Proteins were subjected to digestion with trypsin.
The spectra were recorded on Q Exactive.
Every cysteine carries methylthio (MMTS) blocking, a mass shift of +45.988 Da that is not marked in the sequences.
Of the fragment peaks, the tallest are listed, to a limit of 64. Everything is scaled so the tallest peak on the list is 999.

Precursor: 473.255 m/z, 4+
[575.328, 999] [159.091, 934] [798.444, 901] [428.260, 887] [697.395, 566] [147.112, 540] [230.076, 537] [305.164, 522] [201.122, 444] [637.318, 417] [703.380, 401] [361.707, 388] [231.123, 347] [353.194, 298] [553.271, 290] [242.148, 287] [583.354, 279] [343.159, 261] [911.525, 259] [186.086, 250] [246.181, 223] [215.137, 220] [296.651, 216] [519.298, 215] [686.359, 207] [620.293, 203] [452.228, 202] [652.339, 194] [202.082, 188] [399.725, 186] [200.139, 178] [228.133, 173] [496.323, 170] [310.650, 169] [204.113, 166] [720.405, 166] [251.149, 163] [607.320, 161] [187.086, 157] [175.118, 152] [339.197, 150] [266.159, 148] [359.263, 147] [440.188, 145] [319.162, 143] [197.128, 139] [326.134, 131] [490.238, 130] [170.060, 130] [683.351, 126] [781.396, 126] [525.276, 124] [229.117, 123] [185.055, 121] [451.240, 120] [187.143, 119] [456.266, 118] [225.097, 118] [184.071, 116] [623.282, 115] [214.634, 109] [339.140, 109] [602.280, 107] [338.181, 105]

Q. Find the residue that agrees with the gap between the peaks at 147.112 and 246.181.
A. The separation is 99.069, consistent with valine (V) at residue mass 99.068.

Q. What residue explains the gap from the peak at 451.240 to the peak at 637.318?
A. The observed gap, 186.078, agrees with the residue mass of tryptophan (W), 186.079.

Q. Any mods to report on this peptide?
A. No, none to report.

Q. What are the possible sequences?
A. KHGQWLNDLTNSHLVK
Certainty: 99%
Could also be: none in contention

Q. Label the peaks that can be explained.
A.
147.112  y1
159.091  imm(W)
246.181  y2
266.159  b2
310.650  b5-17^2+
319.162  b5^2+
338.181  int(SHL)
339.140  int(NSH)
343.159  int(LND)
359.263  y3
399.725  y7^2+
440.188  int(TNSH)
451.240  b4
456.266  y8^2+
490.238  b8^2+
496.323  y4
583.354  y5
620.293  b5-17
637.318  b5
697.395  y6
798.444  y7
911.525  y8

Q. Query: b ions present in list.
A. b2, b4, b5 and b8.

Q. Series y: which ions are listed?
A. y1, y2, y3, y4, y5, y6, y7 and y8.

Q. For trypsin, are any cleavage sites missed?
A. 1, located after K1.

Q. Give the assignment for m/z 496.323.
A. mz=496.323; ion=y4; description=the last 4 residues (HLVK), charge 1+